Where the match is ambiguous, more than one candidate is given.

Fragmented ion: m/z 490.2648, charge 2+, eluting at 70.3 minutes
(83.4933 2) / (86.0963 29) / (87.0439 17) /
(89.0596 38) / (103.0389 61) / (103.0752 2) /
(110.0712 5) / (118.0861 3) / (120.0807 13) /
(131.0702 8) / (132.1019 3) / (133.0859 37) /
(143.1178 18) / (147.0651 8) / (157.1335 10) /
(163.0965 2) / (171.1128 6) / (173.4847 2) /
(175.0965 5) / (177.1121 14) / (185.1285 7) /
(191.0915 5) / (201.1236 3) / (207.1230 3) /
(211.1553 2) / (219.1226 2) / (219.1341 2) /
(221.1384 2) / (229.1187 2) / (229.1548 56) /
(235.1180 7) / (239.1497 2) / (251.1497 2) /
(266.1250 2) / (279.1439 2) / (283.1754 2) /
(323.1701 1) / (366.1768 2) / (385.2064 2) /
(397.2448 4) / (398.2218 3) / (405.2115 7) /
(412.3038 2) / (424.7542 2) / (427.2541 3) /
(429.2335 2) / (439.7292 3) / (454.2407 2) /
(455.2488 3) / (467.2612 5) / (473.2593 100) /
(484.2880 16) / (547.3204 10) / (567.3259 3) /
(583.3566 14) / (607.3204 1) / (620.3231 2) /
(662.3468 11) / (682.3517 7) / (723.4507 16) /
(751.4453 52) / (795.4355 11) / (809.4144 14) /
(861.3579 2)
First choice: GLFDARTSL
Certainty: very high, 98%
Modifications: none
Molecular formula: C43H70N12O14
Error: +1.6 ppm
Explained intensity: 17%
Bond coverage: 5 of 8
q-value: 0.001
Observed mass: 978.515 Da
Fragment matches: 86.0963 (imm(L/I)), 120.0807 (imm(F)), 132.1019 (y1+), 143.1178 (a2+), 171.1128 (b2+), 201.1236 (y2-H2O+), 219.1341 (y2+), 405.2115 (y7++), 547.3204 (y5+), 662.3468 (y6+), 809.4144 (y7+)

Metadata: Sample source (organism): Homo sapiens. Sample details: run type: fraction series; strain: SK-N-MC expressing HLA-A*02:01; material: cells; health: Ewing sarcoma; treatment: interferon gamma; dose: 100 IU/mL; time: 24 h; extract: HLA class I peptides (bb7.2 immunoprecipitation); fraction: 2. Measurement was carried out with no protease digestion. The instrument in this experiment was Orbitrap Fusion; ions were fragmented by HCD.